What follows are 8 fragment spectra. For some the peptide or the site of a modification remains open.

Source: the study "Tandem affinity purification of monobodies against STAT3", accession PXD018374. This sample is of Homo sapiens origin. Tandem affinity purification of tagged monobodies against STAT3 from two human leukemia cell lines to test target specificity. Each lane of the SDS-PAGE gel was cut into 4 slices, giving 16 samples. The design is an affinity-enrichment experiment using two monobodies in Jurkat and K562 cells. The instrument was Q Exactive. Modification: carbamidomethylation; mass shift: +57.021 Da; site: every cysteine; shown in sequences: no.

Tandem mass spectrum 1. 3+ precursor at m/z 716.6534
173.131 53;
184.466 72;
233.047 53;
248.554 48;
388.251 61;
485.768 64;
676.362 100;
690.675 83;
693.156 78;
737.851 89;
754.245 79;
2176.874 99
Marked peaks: nothing assigned
Peptide call: unidentified
Neutral mass: 2146.938 Da

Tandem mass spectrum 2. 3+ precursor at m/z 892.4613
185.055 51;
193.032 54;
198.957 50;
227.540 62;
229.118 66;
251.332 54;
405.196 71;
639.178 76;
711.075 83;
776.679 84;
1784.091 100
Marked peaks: nothing assigned
Peptide call: no reliable match
Neutral mass: 2674.362 Da

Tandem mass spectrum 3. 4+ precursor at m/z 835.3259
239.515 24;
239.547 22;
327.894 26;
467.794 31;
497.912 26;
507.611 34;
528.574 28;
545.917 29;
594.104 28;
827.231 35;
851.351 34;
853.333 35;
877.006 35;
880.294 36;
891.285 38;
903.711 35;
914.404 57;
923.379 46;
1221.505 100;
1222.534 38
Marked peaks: nothing assigned
Peptide call: unidentified
Neutral mass: 3337.274 Da

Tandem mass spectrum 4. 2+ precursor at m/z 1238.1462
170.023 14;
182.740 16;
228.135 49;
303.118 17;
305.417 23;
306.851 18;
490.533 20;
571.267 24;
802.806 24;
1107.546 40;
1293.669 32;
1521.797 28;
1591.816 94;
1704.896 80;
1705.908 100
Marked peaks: nothing assigned
Peptide call: unidentified
Neutral mass: 2474.278 Da

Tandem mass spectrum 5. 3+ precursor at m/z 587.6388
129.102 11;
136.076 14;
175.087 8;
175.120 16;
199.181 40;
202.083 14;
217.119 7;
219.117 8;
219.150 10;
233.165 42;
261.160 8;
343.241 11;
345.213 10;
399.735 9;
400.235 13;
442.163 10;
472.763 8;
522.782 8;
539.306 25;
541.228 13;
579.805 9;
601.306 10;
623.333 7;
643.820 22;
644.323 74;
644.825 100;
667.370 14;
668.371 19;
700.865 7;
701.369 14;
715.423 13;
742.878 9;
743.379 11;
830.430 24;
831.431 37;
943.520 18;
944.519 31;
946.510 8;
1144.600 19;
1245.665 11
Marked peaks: nothing assigned
Peptide call: unknown
Neutral mass: 1759.895 Da

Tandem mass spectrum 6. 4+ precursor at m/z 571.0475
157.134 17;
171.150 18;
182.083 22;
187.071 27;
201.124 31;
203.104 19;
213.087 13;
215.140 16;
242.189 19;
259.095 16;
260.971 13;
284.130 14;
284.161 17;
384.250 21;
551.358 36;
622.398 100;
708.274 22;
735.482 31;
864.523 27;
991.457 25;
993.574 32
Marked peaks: nothing assigned
Peptide call: no confident match
Neutral mass: 2280.161 Da

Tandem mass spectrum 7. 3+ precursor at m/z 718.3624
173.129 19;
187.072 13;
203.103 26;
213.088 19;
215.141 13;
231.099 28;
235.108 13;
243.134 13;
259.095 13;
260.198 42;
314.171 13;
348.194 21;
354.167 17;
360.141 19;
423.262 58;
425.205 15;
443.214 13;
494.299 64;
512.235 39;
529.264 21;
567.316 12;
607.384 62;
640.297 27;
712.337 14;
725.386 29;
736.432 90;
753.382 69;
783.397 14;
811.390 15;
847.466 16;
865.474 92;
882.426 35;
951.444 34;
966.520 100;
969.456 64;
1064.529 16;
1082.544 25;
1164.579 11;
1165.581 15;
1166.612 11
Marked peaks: nothing assigned
Peptide call: not identified
Neutral mass: 2152.065 Da

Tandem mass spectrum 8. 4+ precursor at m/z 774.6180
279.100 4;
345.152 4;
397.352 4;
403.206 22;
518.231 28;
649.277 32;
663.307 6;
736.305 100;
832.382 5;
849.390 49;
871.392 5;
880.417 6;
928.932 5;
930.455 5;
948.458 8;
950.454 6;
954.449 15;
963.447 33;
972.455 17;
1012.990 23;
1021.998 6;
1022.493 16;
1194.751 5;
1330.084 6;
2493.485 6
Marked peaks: nothing assigned
Peptide call: no peptide assigned
Neutral mass: 3094.443 Da